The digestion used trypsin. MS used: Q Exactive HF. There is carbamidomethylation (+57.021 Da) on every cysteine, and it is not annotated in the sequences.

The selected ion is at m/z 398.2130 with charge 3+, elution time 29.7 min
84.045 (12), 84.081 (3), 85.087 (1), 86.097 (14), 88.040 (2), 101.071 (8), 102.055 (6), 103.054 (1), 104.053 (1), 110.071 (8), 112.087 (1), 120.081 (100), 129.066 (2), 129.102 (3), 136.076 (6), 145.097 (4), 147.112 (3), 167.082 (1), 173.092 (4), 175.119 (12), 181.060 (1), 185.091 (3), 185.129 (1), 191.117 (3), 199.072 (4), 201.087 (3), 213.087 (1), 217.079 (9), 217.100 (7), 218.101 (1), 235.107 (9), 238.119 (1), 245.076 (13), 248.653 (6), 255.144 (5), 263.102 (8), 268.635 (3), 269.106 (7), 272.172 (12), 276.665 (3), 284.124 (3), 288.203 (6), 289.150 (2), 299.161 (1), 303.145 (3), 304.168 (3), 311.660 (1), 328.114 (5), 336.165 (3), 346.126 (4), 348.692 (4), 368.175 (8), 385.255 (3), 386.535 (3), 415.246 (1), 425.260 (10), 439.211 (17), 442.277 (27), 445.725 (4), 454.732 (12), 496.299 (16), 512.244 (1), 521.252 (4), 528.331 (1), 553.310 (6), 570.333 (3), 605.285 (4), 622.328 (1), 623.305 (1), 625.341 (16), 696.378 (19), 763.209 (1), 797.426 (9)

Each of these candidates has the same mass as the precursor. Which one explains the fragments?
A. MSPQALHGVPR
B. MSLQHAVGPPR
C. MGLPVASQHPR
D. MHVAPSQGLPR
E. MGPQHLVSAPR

Candidate D, MHVAPSQGLPR. The counts of b and y ions that match are 2 for A, 2 for B, 2 for C, 9 for D and 2 for E.

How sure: 99%
Marked peaks: 442.277 -> y4, 439.211 -> b4, 86.097 -> imm L/I, 175.119 -> y1, 84.045 -> imm Q-NH3, 272.172 -> y2, 101.071 -> imm Q, 368.175 -> b3, 110.071 -> imm H, 269.106 -> b2, 553.310 -> y5-NH3, 255.144 -> y2-NH3, 605.285 -> b6-H2O, 570.333 -> y5, 268.635 -> b5++, 303.145 -> b6-H2O++, 385.255 -> y3, 104.053 -> imm M, 112.087 -> imm R-NH3
Probably mixed in: FDETAEAHIR (3+, m/z 396.86): 263.102 -> b2, 288.203 -> y2, 425.260 -> y3, 496.299 -> y4, 625.341 -> y5, 696.378 -> y6, 797.426 -> y7